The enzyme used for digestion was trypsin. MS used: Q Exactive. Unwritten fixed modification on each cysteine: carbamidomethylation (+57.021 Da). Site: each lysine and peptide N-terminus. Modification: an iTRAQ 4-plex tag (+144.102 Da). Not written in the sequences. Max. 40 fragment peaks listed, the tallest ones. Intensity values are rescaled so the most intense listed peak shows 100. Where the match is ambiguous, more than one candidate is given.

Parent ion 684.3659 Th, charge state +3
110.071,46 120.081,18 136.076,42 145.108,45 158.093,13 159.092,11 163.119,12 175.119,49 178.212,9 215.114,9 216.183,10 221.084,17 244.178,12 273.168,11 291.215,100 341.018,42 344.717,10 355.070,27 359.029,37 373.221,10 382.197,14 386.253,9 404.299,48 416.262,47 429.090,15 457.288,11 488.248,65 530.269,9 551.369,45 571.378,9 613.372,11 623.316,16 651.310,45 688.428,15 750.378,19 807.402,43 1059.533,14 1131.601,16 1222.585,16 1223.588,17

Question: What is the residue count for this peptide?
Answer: Its length is 16 residues.

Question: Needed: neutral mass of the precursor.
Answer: Subtract 1.00728 from the m/z and multiply the result by 3: 2050.076 Da.

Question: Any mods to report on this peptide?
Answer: No, nothing to report.

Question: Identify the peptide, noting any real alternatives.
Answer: VEDYVGLGSGQNHFIK
Chance of being right: 99%

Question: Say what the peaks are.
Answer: 110.071: immonium H, 120.081: immonium F, 136.076: immonium Y, 145.108: whole tag, 216.183: a1, 244.178: b1, 291.215: y1, 344.717: y4^2, 373.221: b2, 404.299: y2, 488.248: b3, 551.369: y3, 623.316: a4, 651.310: b4, 688.428: y4, 750.378: b5, 807.402: b6, 1131.601: y9

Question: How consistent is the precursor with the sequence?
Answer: From the calculated m/z, 684.3649, an error of +1.5 ppm follows.

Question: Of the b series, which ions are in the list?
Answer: b1, b2, b3, b4, b5 and b6.